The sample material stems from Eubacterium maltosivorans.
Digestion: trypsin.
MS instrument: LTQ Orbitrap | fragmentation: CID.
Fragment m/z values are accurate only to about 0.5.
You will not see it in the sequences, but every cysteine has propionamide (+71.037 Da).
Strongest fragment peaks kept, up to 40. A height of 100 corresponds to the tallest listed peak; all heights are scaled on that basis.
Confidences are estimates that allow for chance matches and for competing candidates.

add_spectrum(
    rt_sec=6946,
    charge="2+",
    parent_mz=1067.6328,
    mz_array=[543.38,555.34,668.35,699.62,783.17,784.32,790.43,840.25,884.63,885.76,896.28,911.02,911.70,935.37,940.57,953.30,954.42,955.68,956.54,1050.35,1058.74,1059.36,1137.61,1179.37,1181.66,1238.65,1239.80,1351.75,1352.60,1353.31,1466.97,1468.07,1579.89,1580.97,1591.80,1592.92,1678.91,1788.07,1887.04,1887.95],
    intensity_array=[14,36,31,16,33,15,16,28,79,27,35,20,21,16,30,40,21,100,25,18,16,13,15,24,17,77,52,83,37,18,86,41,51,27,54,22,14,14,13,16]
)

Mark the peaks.
543.38 = y5, 699.62 = y6 +R, 884.63 = y8 +GQ, 955.68 = y9 +A, 1181.66 = y11 +II, 1238.65 = y12 +G, 1351.75 = y13 +L, 1466.97 = y14 +D, 1579.89 = y15 +I, 790.43 = y15++, 1678.91 = y16 +V, 840.25 = y16++, 911.02 = y18++ +AA, 555.34 = b6, 668.35 = b7 +I, 783.17 = b8 +D, 896.28 = b9 +L, 953.30 = b10 +G, 1179.37 = b12 +II, 1591.80 = b16, 1788.07 = b18 +PV, 1887.04 = b19 +V, 935.37 = b10-H2O, 1058.74 = precursor-H2O++, 1059.36 = precursor-NH3++, 784.32 = b8 isotope, 885.76 = y8 isotope, 954.42 = b10 isotope, 956.54 = y9 isotope, 1239.80 = y12 isotope, 1352.60 = y13 isotope, 1468.07 = y14 isotope, 1580.97 = y15 isotope, 1592.92 = b16 isotope, 1887.95 = b19 isotope

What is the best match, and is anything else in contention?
{"ALEAAVIDLGIIAGQRPVVTK": 0.99}

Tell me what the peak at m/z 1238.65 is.
The peak at m/z 1238.65 belongs to y12, i.e. the last 12 residues (GIIAGQRPVVTK), charge 1+.